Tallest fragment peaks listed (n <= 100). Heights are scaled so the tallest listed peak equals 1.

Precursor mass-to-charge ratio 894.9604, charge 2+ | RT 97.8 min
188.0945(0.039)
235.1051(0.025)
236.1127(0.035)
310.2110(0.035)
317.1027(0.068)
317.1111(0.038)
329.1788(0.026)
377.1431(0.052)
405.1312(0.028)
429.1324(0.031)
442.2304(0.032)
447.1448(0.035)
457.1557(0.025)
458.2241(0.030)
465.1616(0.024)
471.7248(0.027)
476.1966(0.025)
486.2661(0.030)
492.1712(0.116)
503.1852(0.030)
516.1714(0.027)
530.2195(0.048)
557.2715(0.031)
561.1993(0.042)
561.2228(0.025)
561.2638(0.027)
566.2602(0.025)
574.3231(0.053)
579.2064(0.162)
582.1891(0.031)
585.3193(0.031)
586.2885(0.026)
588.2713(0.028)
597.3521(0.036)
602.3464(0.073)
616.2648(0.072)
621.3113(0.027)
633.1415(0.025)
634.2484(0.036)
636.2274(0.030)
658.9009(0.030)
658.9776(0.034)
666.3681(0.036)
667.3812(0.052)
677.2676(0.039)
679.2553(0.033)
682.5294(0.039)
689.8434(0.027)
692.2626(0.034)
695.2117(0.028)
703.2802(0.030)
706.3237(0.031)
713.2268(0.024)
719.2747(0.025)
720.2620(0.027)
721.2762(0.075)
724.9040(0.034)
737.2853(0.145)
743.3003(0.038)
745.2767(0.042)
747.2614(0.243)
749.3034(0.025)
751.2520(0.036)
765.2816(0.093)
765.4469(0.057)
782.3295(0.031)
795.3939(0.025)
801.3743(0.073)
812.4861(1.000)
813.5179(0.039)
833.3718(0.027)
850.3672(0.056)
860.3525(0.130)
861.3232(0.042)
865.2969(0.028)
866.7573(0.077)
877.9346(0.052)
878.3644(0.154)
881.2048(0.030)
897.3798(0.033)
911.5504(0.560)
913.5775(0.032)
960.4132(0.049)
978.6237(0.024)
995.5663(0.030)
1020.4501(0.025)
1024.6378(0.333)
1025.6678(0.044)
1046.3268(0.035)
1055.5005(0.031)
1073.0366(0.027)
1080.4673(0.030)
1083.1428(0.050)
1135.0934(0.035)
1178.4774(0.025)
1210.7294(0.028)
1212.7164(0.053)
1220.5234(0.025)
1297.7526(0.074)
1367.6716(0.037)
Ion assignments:
235.1051,a2+
310.2110,IVP internal
317.1111,NDS internal
377.1431,b3+
486.2661,SWIV internal
492.1712,b4+
503.1852,NDSW internal
561.1993,b5-H2O+
579.2064,b5+
585.3193,y5-NH3+
597.3521,y10-NH3++
602.3464,y5+
737.2853,a6+
747.2614,b6-H2O+
765.2816,b6+
812.4861,y7+
850.3672,a7+
860.3525,b7-H2O+
878.3644,b7+
911.5504,y8+
960.4132,b8-NH3+
1024.6378,y9+
1210.7294,y10+
1297.7526,y11+
Best candidate: DFNDSWIVPIDNLLK - 99%
Cleavages seen: 7 of 14
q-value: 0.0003

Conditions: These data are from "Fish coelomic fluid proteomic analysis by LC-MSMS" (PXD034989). The digestion used trypsin. The instrument was timsTOF Pro.